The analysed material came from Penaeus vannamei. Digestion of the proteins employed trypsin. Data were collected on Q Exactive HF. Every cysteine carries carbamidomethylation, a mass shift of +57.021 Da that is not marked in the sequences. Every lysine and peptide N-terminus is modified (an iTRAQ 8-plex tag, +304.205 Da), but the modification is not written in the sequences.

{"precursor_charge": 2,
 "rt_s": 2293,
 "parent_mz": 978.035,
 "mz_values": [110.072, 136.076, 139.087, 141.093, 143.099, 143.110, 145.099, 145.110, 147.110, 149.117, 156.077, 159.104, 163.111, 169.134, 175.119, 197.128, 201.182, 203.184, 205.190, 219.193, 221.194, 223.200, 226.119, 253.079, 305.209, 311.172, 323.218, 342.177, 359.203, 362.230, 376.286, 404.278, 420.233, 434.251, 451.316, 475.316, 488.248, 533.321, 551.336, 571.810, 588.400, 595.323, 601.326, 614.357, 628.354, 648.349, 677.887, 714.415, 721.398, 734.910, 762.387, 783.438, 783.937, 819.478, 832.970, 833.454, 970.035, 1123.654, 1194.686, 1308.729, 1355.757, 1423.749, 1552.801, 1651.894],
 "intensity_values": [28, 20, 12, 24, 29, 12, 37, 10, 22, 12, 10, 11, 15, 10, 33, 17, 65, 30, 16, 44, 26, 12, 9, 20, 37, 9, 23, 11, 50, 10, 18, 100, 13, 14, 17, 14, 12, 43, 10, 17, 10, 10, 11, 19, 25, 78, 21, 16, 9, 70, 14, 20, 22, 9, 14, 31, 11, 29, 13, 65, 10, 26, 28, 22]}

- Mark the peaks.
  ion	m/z
y1 +R	175.119
y3 +PS	359.203
y4 +E	488.248
y5 +I	601.326
y6 +I	714.415
y10	1123.654
y11 +A	1194.686
y12 +N	1308.729
b1 +V	404.278
b2 +E	533.321
y3-17	342.177
a1	376.286

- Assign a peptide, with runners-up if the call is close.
  VENNAPQAIIIEPSR
Conf.: probable

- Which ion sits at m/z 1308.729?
  You are looking at y12 at m/z 1308.729, which corresponds to the last 12 residues (NAPQAIIIEPSR), charge 1+.

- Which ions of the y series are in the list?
  y1, y3, y4, y5, y6, y10, y11 and y12.

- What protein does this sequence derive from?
  ATP-dependent RNA helicase (C7M84_007041, A0A3R7M6N7), residues 222 to 236.

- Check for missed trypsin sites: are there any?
  No missed sites.